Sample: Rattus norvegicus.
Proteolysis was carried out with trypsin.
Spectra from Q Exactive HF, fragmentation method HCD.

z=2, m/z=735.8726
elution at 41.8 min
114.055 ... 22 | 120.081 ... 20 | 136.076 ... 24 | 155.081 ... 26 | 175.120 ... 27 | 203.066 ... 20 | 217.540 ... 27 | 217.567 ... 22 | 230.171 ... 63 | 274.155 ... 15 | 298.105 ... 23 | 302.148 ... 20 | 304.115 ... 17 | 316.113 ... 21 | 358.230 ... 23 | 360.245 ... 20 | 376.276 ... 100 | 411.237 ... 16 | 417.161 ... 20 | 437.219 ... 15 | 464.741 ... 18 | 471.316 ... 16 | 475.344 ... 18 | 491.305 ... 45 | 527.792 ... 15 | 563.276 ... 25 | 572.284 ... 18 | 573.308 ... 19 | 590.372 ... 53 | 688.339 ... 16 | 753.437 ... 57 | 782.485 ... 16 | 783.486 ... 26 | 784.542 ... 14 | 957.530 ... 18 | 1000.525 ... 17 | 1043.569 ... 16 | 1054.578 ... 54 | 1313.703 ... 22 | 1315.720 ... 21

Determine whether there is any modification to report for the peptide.
Yes, acetylation on the N-terminus and a TMT 6/10/11-plex tag on K11.

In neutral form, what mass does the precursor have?
In daltons, 1469.731, from (m/z − 1.00728) × 2.

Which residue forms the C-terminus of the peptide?
It is lysine (K).

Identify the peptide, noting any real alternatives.
(ac)-ASDTPGFYVDK(tmt)
Confidence: near certain, 99%

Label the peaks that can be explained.
376.276 y1; 230.171 whole tag; 753.437 y4; 1054.578 y7; 590.372 y3; 491.305 y2; 155.081 PG internal; 136.076 imm. Y; 298.105 b3-18; 114.055 b1; 316.113 b3; 417.161 b4; 203.066 SD internal; 120.081 imm. F; 302.148 PGF internal; 957.530 y6; 304.115 SDT internal; 527.792 y7^2+

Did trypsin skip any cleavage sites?
It has none.